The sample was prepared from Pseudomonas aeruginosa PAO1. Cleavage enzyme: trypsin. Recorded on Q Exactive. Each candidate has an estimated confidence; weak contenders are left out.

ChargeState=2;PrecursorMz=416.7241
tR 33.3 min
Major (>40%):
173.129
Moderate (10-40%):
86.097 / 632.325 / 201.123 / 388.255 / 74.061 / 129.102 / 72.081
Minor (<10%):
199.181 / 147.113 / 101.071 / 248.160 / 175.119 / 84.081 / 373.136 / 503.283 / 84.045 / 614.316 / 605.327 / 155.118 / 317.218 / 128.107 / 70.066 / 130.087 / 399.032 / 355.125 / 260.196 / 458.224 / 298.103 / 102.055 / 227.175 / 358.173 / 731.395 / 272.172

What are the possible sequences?
TVEDAGIK
Estimated probability: 99%

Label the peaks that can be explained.
173.129: a2, 86.097: imm L/I, 632.325: y6, 201.123: b2, 388.255: y4, 74.061: a1, 129.102: y1-H2O, 72.081: imm V, 147.113: y1, 84.081: imm K-NH3, 373.136: internal EDAG, 503.283: y5, 84.045: imm E-H2O, 614.316: y6-H2O, 317.218: y3, 130.087: y1-NH3, 260.196: y2, 102.055: imm E, 731.395: y7